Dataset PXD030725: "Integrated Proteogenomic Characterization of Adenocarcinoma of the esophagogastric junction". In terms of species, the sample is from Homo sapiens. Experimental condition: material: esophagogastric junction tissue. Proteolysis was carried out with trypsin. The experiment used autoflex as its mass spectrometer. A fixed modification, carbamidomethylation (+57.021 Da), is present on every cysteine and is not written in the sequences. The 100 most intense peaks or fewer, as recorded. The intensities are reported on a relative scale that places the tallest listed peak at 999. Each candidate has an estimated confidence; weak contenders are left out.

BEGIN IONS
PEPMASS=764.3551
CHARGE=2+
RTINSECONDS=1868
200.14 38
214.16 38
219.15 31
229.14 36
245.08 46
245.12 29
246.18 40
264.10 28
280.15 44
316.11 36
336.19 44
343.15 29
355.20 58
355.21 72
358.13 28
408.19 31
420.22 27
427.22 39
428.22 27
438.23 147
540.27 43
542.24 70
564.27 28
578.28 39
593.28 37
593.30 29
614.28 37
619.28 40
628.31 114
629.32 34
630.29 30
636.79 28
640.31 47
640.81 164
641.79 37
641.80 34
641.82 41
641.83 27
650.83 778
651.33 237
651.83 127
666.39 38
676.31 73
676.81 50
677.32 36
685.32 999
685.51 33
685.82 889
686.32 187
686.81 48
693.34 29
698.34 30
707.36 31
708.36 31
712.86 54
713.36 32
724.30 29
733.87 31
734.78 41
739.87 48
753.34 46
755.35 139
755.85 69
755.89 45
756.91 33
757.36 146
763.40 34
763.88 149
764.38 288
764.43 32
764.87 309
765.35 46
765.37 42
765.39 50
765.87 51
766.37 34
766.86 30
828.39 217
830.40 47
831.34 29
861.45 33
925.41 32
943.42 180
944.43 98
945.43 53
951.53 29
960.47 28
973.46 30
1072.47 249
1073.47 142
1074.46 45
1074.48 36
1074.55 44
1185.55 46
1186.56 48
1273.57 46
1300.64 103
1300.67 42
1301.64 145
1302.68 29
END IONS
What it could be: {"GTPSIEDAESWHAK": "confident"}
Modifications: none
Formula: C66H98N18O24
Calculated mass: 1526.7001 Da
Share of listed intensity explained: 49%
Cleavages seen: 9 of 13
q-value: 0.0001
Protein's organism: Homo sapiens
Neutral mass: 1526.696 Da
Residues the ladder does not order: G1-T2, S10-W11, H12-K14
Labelled peaks:
y(12)²⁺: 685.32
y(12)²⁺+i: 685.82
y(9): 1072.47
y(7): 828.39
y(12)²⁺+2i: 686.32
y(8): 943.42
b(5)-H2O: 438.23
y(6): 757.36
y(9)+i: 1073.47
precursor-H2O²⁺: 755.35
y(5): 628.31
y(8)+i: 944.43
y(12)-H2O²⁺: 676.31
y(3): 355.21
internal-PSIED: 542.24
precursor-H2O²⁺+i: 755.85
y(8)+2i: 945.43
y(12)-H2O²⁺+i: 676.81
y(10)+i: 1186.56
b(8)-H2O: 753.34
y(10): 1185.55
y(9)+2i: 1074.46
y(10)²⁺: 593.28
y(9)+2i: 1074.48
internal-EDA: 316.11
y(5)+i: 629.32
y(8)-H2O: 925.41
b(4): 343.15
y(11)²⁺: 636.79